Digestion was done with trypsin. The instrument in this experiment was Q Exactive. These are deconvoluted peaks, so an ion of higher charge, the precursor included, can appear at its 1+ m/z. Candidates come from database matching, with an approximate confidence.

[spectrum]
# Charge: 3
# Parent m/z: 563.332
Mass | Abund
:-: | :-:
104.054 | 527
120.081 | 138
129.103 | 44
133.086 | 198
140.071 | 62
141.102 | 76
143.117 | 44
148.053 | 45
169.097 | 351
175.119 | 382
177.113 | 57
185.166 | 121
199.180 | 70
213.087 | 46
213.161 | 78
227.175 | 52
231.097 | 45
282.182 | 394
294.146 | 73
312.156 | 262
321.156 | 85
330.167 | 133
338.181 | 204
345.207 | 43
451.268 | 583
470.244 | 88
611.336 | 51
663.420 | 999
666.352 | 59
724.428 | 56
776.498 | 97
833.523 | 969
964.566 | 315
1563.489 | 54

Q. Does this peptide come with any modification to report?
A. No, there is none to report.

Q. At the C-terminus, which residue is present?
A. R = arginine.

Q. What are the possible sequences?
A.
1. ETVIPALMGIVLIYR | 99%

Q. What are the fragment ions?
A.
104.054 → immonium M
141.102 → internal PA-CO
169.097 → internal PA
175.119 → y1
185.166 → internal VI-CO
199.180 → internal LI-CO
213.087 → b2-H2O
213.161 → internal VI
227.175 → internal LI
231.097 → b2
282.182 → internal IPA
312.156 → b3-H2O
321.156 → y2-NH3
330.167 → b3
338.181 → y2
451.268 → y3
470.244 → internal PALMG
611.336 → b6
663.420 → y5
724.428 → b7
776.498 → y6
833.523 → y7
964.566 → y8

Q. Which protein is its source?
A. Uncharacterized protein (Tb09.160.5670, Q38EI1), residues 58 to 72.